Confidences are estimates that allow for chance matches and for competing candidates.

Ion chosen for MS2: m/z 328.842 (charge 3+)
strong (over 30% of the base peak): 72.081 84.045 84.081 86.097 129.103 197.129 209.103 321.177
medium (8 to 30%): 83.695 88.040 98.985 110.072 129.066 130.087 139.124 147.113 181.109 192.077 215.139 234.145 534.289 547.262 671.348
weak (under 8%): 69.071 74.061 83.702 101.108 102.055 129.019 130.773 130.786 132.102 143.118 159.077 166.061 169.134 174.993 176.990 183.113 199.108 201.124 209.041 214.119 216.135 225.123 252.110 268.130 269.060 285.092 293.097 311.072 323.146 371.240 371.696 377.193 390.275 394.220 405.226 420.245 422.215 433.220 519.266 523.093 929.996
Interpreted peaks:
y(1)-H2O 129.103
imm L/I 86.097
imm V 72.081
imm K-NH3 84.081
y(3) 321.177
imm E-H2O 84.045
y(5) 534.289
y(1) 147.113
y(1)-NH3 130.087
imm H 110.072
b(5)-H2O 547.262
y(2) 234.145
y(6) 671.348
a(2) 215.139
b(4)-H2O 433.220
a(1) 102.055
internal AHN 323.146
b(2)-H2O 225.123
y(7)²⁺ 371.696
y(4) 420.245
y(1)²⁺ 74.061
internal AHNV 422.215
y(2)-H2O 216.135
imm K 101.108
Matches:
* EIAHNVSSK (almost certain)
Modifications: none | Calculated mass: 983.5036 Da | Explained intensity: 57% | Backbone bonds with an ion: 7 of 8 | Neutral mass: 983.504 Da | Residues whose order the peaks leave open: E1-I2

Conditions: Sampled organism(s): Homo sapiens. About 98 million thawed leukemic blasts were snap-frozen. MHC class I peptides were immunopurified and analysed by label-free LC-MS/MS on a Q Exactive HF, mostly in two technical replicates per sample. Recorded for this sample: material: leukemic blasts; clinical group: acute myeloid leukemia; extract: MHC class I peptides. The peptides were analyzed without enzymatic digestion. Instrument for these spectra: Q Exactive HF.